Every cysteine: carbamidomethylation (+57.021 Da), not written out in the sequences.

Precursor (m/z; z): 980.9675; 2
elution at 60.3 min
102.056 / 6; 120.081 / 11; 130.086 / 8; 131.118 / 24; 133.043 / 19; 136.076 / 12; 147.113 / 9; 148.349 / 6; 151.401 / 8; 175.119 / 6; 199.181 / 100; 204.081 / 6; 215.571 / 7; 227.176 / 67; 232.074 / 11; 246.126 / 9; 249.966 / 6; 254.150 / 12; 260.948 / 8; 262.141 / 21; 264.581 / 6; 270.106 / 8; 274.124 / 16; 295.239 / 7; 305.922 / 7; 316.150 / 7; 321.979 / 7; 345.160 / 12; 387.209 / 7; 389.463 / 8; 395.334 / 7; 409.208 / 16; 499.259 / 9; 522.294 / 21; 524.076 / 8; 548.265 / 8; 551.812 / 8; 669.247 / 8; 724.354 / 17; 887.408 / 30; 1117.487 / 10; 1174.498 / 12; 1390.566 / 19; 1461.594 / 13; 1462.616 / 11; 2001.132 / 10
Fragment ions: 102.056 E immonium; 120.081 F immonium; 130.086 y1-NH3; 133.043 C(cam) immonium; 136.076 Y immonium; 147.113 y1; 199.181 a2; 204.081 CA-CO internal; 227.176 b2; 232.074 CA internal; 246.126 LC-CO internal; 262.141 y2; 274.124 LC internal; 316.150 SDL internal; 345.160 LCA internal; 387.209 LLC internal; 409.208 y3; 522.294 y4; 724.354 y6; 887.408 y7
First choice: LLLCASEGTEYSDLFDK (99%)
PTMs: only the fixed ones
Chemical formula: C86H133N19O31S
Calculated monoisotopic mass: 1959.9136 Da
Error: +3.5 ppm
Share of listed intensity explained: 63%
Backbone bonds with an ion: 7 of 16
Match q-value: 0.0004
Measured neutral mass: 1959.920 Da
Order taken from the database: L3-E10, S12-D13

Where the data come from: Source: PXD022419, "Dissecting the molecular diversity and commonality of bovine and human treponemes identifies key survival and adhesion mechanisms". Sample details: organism: Treponema pedis; material: cell pellet. The peptides result from digestion with trypsin. Analysis was carried out on Q Exactive.